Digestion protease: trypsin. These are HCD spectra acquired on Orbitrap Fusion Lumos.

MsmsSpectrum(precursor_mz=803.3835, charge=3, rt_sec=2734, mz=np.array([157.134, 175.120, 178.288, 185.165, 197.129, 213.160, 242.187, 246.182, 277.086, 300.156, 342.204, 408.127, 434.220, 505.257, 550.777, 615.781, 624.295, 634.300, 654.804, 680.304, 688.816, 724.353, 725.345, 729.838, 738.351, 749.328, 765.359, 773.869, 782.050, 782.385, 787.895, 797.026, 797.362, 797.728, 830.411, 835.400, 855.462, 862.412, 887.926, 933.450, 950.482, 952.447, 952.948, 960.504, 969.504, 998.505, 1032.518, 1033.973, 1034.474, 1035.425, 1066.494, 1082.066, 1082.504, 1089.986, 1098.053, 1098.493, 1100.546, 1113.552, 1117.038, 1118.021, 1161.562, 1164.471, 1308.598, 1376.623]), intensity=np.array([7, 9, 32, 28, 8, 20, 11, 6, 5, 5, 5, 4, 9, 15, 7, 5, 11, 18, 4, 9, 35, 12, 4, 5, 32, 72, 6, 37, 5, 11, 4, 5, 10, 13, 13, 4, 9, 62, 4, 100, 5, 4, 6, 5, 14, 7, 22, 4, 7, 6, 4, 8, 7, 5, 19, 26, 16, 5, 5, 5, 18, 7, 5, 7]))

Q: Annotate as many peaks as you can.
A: 175.120 y1, 185.165 a2, 213.160 b2, 277.086 internal-M(ox)E, 300.156 internal-IEG, 342.204 b3, 408.127 internal-MM(ox)E, 434.220 y3, 505.257 y4, 550.777 b10²⁺, 615.781 b11-NH3²⁺, 624.295 b11²⁺, 634.300 y5, 654.804 y11²⁺, 680.304 b12-NH3²⁺, 688.816 b12²⁺, 729.838 b13-NH3²⁺, 738.351 b13²⁺, 749.328 y6, 765.359 b14-NH3²⁺, 773.869 b14²⁺, 782.050 precursor-CH4SO³⁺, 782.385 precursor-CH4SO³⁺ M+1, 830.411 b15²⁺, 855.462 b8, 862.412 y7, 887.926 b16²⁺, 933.450 y8, 952.447 b17²⁺, 952.948 b17²⁺ M+1, 969.504 b9, 1032.518 y9, 1033.973 y18²⁺, 1034.474 y18²⁺ M+1, 1066.494 y19-CH4SO²⁺, 1089.986 y19-NH3²⁺, 1098.493 y19²⁺, 1100.546 b10, 1161.562 y10, 1308.598 y11, 1376.623 b12

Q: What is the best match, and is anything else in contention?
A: VIEGDKNVNMM(ox)EVAIDEAC(cam)VR
Confidence in the match: 0.99

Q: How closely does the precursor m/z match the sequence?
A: Computed m/z 803.3800, giving +4.4 ppm error.

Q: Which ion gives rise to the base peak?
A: Ion: y8. m/z: 933.450. Corresponds to the last 8 residues (AIDEACVR), charge 1+.

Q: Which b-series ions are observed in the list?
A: b2, b3, b8, b9, b10, b11, b12, b13, b14, b15, b16 and b17.

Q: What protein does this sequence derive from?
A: Phosphate-specific transport system accessory protein PhoU (phoU, P0A9K7), residues 54 to 74.